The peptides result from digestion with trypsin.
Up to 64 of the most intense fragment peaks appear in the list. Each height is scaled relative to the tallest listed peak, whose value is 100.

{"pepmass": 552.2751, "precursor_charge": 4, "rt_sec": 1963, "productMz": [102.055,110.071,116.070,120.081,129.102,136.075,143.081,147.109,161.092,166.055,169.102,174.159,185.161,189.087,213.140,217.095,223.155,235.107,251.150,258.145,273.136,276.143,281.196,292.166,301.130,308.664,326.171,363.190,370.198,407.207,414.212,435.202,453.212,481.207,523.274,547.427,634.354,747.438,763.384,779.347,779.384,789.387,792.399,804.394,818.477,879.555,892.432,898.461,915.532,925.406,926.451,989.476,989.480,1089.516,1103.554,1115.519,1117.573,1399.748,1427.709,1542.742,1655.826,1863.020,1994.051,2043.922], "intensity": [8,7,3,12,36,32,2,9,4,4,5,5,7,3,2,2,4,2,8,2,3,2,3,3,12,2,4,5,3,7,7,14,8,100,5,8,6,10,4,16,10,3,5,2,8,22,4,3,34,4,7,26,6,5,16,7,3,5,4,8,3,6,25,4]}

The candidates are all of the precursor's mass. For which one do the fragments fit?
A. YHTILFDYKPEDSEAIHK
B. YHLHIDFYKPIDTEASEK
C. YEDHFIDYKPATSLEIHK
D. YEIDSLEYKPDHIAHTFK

B; YHLHIDFYKPIDTEASEK. Matches among the b and y ions: 1 for A, 14 for B, 0 for C and 0 for D.

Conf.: 0.99
Explained peaks: immonium E 102.055 | immonium H 110.071 | immonium F 120.081 | y1-H2O 129.102 | immonium Y 136.075 | y2-H2O 258.145 | a2 273.136 | b4++ 276.143 | b2 301.130 | int. PID 326.171 | y3 363.190 | b3 414.212 | b12-NH3++ 763.384 | y7 779.347 | b6 779.384 | y8 892.432 | a7 898.461 | b7 926.451 | y9 989.480 | b8 1089.516 | parent++ 1103.554 | y10 1117.573 | y12 1427.709 | y13 1542.742 | y14 1655.826